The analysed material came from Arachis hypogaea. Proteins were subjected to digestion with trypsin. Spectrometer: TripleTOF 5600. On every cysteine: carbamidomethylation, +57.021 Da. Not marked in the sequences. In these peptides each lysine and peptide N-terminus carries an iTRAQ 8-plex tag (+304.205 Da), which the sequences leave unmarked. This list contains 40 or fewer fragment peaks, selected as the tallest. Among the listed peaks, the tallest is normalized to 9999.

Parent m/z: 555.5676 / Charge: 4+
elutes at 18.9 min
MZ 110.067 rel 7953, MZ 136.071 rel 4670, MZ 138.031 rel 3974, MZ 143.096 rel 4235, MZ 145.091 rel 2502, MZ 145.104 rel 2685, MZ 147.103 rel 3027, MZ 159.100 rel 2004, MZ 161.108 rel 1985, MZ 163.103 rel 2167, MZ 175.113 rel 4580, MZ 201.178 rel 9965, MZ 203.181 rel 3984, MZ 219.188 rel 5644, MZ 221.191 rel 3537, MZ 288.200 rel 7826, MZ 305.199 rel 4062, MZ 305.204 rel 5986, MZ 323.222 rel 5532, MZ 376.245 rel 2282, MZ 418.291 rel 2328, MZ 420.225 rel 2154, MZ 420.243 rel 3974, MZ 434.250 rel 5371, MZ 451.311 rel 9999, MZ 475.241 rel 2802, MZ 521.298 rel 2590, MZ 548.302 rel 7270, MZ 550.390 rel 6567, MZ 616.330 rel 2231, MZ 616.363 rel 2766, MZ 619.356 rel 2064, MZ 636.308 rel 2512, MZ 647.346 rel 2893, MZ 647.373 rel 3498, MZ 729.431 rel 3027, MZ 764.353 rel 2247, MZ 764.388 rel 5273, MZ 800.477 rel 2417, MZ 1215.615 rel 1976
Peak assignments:
m/z 420.24: b1
m/z 548.30: b2
m/z 550.39: y2
m/z 647.37: b3
Hits: {"DQVPSPESPVTEVVK": "90%"}
Mods: only the fixed ones
Monoisotopic mass: 2218.2306 Da
Matched intensity: 13%
Bond coverage: 4 of 14
Order taken from the database: P4-V13, V14-K15